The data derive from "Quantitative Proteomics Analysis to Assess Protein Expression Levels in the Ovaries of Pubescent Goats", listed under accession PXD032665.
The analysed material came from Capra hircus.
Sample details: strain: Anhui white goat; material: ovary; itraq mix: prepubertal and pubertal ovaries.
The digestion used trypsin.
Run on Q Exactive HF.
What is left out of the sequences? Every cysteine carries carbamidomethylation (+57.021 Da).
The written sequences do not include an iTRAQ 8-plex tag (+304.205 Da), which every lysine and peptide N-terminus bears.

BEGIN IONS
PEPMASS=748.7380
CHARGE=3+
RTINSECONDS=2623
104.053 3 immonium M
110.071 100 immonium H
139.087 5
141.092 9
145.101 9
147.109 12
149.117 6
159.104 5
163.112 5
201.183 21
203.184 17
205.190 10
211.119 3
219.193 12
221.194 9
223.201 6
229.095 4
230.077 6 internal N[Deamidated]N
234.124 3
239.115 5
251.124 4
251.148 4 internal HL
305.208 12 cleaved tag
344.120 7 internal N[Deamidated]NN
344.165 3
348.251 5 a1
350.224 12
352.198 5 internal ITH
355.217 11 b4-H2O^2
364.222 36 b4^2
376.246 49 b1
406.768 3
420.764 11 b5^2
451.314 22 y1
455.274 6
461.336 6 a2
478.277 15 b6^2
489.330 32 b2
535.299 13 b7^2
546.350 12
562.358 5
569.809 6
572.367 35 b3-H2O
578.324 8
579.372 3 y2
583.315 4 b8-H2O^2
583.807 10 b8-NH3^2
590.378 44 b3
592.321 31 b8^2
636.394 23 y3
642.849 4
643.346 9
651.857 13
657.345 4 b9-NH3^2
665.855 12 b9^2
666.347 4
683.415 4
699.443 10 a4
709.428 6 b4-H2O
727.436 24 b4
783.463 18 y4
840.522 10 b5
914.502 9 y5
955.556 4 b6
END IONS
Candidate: AITHLN[Deamidated]NNFMFGQK (98%)
PTMs: deamidation on N6; Molecular formula: C87[13C]14H158N26[15N]2O27S; Matched intensity: 71%; Backbone bonds with an ion: 13 of 13